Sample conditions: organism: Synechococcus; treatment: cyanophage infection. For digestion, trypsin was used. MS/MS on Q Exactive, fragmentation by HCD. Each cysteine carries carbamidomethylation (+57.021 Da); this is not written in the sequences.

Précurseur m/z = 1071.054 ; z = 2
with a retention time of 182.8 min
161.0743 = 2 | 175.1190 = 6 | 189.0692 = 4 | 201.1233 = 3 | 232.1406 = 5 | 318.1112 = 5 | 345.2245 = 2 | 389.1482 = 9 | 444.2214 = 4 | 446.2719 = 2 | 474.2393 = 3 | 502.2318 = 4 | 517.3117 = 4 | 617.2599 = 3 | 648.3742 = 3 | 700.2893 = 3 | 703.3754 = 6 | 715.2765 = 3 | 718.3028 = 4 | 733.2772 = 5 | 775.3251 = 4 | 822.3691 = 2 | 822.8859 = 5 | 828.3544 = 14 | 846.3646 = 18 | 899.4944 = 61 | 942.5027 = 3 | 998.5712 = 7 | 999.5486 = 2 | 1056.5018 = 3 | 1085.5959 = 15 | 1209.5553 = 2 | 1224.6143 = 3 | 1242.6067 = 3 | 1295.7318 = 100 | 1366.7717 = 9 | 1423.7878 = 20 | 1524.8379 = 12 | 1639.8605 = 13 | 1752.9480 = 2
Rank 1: GMEIADTGAPISVPVGEATLGR
Confidence in the match: fairly confident, 85%
Alternatives: GMEAIDTGAPISVPVGEATLGR [doubtful, 15%]
PTMs: none; Formula: C91H153N25O32S; Intensity explained: 90%; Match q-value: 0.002
Ion assignments under the best match: y1 (175.1190); y2 (232.1406); y3 (345.2245); y4 (446.2719); y5 (517.3117); y7 (703.3754); y9 (899.4944); y10 (998.5712); y11 (1085.5959); y13 (1295.7318); y13^2 (648.3742); y14 (1366.7717); y15 (1423.7878); y16 (1524.8379); y17 (1639.8605); b2 (189.0692); b3 (318.1112); b5 (502.2318); b6 (617.2599); b7 (718.3028); b8 (775.3251); b9 (846.3646); b11 (1056.5018); b13 (1242.6067); b7-18 (700.2893); b9-18 (828.3544); a2 (161.0743); a5 (474.2393); int IS (201.1233)